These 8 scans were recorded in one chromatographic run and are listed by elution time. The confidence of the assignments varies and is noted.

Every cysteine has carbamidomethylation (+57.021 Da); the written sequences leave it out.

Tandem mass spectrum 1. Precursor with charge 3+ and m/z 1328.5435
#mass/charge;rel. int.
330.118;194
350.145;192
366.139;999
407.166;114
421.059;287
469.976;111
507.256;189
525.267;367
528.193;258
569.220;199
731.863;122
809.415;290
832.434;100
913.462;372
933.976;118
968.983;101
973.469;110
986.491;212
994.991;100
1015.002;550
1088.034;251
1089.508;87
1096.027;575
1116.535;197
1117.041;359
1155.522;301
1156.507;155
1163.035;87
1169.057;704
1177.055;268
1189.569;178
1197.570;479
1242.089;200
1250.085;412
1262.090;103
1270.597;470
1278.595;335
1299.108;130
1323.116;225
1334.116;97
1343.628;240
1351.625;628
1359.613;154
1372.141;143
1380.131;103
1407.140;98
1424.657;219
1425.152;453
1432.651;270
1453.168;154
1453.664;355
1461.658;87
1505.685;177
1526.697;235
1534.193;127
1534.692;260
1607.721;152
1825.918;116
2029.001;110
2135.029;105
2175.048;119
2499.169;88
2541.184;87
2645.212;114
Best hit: no reliable match
Neutral mass: 3982.609 Da

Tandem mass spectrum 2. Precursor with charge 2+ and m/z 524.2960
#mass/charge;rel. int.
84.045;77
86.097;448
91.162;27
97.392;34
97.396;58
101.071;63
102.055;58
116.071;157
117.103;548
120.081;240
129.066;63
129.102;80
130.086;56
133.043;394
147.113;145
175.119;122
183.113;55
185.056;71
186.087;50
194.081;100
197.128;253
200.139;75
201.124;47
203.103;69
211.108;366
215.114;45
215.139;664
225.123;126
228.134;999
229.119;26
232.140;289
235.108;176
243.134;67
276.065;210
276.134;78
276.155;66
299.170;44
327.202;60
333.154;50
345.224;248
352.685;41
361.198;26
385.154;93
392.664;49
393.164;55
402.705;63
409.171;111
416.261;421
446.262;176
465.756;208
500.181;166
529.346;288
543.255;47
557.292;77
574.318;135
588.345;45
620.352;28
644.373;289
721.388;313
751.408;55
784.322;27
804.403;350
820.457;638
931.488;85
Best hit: VQVFQGLEK
Probability: 95%
Formula: C48H78N12O14
Cleavages seen: 6 of 8
Species: Porites lobata
Neutral mass: 1046.577 Da
Ions assigned: 147.113 = y1 +K, 276.155 = y2 +E, 446.262 = y4 +GL, 574.318 = y5 +Q, 721.388 = y6 +F, 361.198 = y6++, 820.457 = y7 +V, 228.134 = b2 +VQ, 327.202 = b3 +V, 129.102 = y1-H2O, 130.086 = y1-NH3, 557.292 = y5-NH3, 352.685 = y6-NH3++, 931.488 = y8-NH3, 465.756 = y8-H2O++, 211.108 = b2-NH3, 200.139 = a2, 299.170 = internal-QGL, 333.154 = internal-FQG, 84.045 = Imm-E-H2O, 86.097 = Imm-L/I, 101.071 = Imm-Q, 102.055 = Imm-E, 120.081 = Imm-F
Probably mixed in: EICDLALGR, 2+, precursor 523.77. Ions: 175.119 = y1, 232.140 = y2, 243.134 = b2, 345.224 = y3, 416.261 = y4, 529.346 = y5, 644.373 = y6, 804.403 = y7

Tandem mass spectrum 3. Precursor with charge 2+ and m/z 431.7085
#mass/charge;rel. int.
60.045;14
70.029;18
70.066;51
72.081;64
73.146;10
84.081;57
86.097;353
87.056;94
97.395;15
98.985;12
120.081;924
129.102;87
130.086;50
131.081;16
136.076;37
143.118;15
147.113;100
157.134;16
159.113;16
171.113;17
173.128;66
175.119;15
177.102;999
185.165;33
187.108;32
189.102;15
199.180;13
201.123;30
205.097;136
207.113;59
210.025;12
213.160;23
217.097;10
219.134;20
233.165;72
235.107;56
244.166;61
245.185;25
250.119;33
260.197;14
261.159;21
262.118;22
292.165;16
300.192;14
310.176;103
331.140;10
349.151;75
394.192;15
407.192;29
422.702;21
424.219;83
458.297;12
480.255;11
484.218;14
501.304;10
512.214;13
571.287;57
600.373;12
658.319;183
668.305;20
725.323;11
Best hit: GFSFNYK
Probability: 85%
Other contenders: none of these 15%
Formula: C42H55N9O11
Cleavages seen: 5 of 6
Species: Porites lobata
Neutral mass: 861.402 Da
Ions assigned: 147.113 = y1 +K, 310.176 = y2 +Y, 424.219 = y3 +N, 571.287 = y4 +F, 658.319 = y5 +S, 205.097 = b2 +GF, 129.102 = y1-H2O, 130.086 = y1-NH3, 292.165 = y2-H2O, 407.192 = y3-NH3, 394.192 = y6-H2O++, 177.102 = a2, 422.702 = prec-H2O++, 207.113 = internal-FS-CO, 217.097 = internal-FS-H2O, 235.107 = internal-FS, 262.118 = internal-FN, 331.140 = internal-SFN-H2O, 349.151 = internal-SFN, 512.214 = internal-SFNY, 60.045 = Imm-S, 84.081 = Imm-K-NH3, 87.056 = Imm-N, 120.081 = Imm-F, 136.076 = Imm-Y

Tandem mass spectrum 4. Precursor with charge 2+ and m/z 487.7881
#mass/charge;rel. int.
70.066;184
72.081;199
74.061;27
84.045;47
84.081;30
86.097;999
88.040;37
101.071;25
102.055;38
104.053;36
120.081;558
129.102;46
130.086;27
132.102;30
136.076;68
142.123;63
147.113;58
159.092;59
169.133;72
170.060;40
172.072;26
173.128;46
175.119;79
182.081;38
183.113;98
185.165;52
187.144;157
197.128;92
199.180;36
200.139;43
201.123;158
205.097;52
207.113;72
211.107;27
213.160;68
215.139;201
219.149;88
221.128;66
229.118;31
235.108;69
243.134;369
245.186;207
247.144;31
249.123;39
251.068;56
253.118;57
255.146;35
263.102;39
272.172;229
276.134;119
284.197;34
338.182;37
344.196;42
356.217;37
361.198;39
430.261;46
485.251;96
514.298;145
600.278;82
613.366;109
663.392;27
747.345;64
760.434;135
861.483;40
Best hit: none found
Neutral mass: 973.562 Da

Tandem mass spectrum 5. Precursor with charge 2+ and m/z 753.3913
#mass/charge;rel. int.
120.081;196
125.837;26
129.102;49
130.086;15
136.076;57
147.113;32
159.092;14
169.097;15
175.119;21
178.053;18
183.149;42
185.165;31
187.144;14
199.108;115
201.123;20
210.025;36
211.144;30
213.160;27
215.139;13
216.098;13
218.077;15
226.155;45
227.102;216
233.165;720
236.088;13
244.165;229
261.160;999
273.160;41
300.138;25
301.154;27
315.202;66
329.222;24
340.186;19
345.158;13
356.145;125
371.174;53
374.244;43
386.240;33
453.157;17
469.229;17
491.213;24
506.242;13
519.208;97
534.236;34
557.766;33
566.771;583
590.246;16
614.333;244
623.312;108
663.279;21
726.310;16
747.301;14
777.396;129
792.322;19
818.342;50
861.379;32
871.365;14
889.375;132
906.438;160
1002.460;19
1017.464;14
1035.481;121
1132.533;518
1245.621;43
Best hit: none found
Neutral mass: 1504.768 Da

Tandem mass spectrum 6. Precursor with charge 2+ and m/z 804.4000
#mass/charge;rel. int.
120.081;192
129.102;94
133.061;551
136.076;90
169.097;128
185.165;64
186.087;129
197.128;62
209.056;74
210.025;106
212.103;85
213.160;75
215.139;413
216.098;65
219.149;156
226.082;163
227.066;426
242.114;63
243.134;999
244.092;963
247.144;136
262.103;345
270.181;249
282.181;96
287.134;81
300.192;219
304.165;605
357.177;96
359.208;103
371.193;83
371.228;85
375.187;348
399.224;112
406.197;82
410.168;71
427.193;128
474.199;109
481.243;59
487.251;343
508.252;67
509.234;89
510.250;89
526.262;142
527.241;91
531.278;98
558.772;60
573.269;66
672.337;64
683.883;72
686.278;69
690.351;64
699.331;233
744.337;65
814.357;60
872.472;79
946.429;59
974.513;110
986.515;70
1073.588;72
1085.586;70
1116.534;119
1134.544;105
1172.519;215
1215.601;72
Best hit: no reliable match
Neutral mass: 1606.785 Da

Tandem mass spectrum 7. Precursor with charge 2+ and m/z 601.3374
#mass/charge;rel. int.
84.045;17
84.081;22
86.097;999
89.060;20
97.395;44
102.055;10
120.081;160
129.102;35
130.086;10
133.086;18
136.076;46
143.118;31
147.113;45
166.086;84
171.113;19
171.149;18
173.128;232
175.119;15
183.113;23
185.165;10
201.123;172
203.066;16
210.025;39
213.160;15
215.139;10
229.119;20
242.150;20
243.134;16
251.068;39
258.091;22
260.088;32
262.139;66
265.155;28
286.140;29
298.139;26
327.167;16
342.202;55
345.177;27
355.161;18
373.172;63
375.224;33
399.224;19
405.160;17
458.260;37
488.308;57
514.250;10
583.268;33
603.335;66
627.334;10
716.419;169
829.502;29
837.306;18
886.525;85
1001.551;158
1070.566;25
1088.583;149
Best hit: no confident match
Neutral mass: 1200.660 Da

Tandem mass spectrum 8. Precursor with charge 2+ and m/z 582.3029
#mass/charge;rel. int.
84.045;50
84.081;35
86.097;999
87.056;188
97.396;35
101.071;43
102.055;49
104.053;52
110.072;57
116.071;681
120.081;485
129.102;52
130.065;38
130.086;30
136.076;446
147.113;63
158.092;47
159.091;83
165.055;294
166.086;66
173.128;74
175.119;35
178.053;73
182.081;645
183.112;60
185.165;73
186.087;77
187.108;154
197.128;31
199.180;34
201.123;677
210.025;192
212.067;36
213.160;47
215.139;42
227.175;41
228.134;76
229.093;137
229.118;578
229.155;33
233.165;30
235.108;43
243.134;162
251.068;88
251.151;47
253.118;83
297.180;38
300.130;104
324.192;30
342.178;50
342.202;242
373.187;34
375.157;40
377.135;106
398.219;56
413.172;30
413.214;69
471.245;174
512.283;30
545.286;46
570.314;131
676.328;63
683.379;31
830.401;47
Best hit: no confident match
Neutral mass: 1162.591 Da

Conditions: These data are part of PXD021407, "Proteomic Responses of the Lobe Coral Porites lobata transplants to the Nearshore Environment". Material from Porites lobata was analysed. Reciprocal transplant experiment with lobe coral colonies from a polluted nearshore site and a less polluted offshore site, testing whether the populations are locally adapted. Fragments of three colonies per population were back- or cross-transplanted for 30 days (4 origin-by-site treatments) and the coral host proteome was compared. Sample details: material: coral fragment; extract: host S9 post-mitochondrial protein fraction, tryptic digest. The proteins were cleaved with trypsin. Fragmentation by HCD; spectra measured on Q Exactive.